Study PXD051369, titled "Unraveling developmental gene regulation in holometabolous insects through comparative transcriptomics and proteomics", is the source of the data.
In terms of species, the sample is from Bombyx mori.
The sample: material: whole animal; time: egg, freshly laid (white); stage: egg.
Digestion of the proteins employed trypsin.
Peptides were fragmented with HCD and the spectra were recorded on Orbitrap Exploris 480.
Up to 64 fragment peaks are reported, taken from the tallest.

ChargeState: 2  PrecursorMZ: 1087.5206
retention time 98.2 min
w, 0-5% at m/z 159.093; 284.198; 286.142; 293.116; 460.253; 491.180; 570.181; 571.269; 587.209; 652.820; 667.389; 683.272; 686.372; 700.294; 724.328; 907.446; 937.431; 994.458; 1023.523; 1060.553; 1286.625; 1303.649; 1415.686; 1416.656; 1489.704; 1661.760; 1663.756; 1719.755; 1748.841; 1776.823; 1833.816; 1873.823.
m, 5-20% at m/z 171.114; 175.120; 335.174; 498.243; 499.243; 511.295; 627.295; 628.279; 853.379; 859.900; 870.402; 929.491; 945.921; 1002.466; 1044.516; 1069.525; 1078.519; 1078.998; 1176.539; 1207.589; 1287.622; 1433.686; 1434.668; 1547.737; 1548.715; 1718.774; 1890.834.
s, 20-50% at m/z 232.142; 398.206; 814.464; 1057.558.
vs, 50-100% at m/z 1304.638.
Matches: {"GLLGDGNNEPYDDFRLPN(-17.03)GK": 0.70}
Annotation: [(171.114, "b2"), (284.198, "b3"), (286.142, "internal-LGD"), (398.206, "y4"), (491.180, "internal-PYDD"), (511.295, "y5"), (652.820, "y11++"), (667.389, "y6"), (724.328, "b8-NH3"), (814.464, "y7"), (853.379, "b9-NH3"), (859.900, "y15++"), (870.402, "b9"), (929.491, "y8"), (945.921, "y17++"), (1002.466, "y18++"), (1044.516, "y9"), (1078.519, "precursor-H2O++"), (1078.998, "precursor-NH3++"), (1207.589, "y10"), (1286.625, "y11-H2O"), (1287.622, "y11-NH3"), (1304.638, "y11"), (1415.686, "y12-H2O"), (1416.656, "y12-NH3"), (1433.686, "y12"), (1547.737, "y13"), (1661.760, "y14"), (1663.756, "b15"), (1718.774, "y15"), (1748.841, "a16"), (1776.823, "b16"), (1833.816, "y16"), (1873.823, "y17-NH3"), (1890.834, "y17")]